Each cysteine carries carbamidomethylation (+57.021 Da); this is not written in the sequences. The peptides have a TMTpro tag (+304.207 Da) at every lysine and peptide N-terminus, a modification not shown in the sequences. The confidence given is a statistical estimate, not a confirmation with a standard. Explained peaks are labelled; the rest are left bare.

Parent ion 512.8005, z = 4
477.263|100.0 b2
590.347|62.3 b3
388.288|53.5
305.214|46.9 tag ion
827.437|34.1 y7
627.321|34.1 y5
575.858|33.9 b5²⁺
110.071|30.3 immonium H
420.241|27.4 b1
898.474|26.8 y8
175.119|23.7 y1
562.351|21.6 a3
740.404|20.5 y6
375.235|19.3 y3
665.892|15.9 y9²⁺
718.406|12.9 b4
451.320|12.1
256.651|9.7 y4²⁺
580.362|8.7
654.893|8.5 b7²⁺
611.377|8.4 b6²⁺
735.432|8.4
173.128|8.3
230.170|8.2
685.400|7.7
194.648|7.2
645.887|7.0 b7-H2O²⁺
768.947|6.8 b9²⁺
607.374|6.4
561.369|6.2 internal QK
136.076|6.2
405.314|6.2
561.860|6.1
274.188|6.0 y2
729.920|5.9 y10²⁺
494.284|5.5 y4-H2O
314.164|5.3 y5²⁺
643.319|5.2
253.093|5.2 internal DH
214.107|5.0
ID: N[Deamidated]GLQKASLDHTVR (99%)
Elemental formula: C76[13C]14H152N22[15N]4O27
Calculated monoisotopic mass: 2047.1671 Da
Explained intensity: 80%
Bond coverage: 12 of 12
Protein's organism: Mus musculus
Measured neutral mass: 2047.173 Da
Residues whose order the peaks leave open: none

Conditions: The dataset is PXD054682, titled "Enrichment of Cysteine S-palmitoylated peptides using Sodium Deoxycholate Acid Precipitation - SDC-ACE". Organisms in this study: Acyrthosiphon pisum and Mus musculus. Sample conditions: material: tissue membrane protein fraction (pooled TMT mix of six tissues); tmt channels: kidney, heart, brain, liver, brown adipose tissue, white adipose tissue (2 replicates each), tissue mixture; extract: SDC-ACE enriched de-palmitoylated peptides; method: TMTpro labelling, high pH RP fractionation, Orbitrap Exploris 480, HCD; fraction: high pH fraction 05. Peptides were generated by digestion with trypsin. The spectra were recorded with HCD fragmentation.